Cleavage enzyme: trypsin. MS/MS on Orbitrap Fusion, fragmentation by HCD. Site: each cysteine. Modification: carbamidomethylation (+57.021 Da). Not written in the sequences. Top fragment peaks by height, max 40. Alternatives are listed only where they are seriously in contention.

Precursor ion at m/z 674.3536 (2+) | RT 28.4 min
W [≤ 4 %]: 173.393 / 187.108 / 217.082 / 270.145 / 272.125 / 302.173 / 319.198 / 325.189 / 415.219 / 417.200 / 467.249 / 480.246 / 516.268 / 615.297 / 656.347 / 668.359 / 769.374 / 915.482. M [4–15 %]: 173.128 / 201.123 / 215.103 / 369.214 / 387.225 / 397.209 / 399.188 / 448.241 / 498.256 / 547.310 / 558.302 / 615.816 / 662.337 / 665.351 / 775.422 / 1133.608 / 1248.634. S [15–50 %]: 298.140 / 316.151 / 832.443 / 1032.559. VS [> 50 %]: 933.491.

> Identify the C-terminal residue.
Lysine [K].

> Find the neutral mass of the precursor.
Subtract 1.00728 from the m/z and multiply the result by 2: 1346.693 Da.

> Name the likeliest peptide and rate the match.
VDTVTGLDVETAK
Certainty: 0.99

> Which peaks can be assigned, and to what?
933.49 y(9) | 832.44 y(8) | 316.15 b(3) | 1032.56 y(10) | 298.14 b(3)-H2O | 1133.61 y(11) | 662.34 y(6) | 558.30 y(11)-H2O 2+ | 215.10 b(2) | 397.21 b(4)-H2O | 775.42 y(7) | 1248.63 y(12) | 665.35 parent-H2O 2+ | 201.12 y(2)-NH3 | 547.31 y(5) | 615.82 y(12)-H2O 2+ | 448.24 y(4) | 387.23 a(4) | 498.26 b(5)-H2O | 319.20 y(3) | 415.22 b(4) | 516.27 b(5) | 915.48 y(9)-H2O | 187.11 a(2) | 467.25 y(9) 2+ | 217.08 int. DT | 417.20 int. DTVT | 302.17 y(3)-NH3 | 668.36 b(7)-H2O

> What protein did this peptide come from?
Transcription termination factor Rho (rho, A0A0D8FWA6), residues 287 to 299.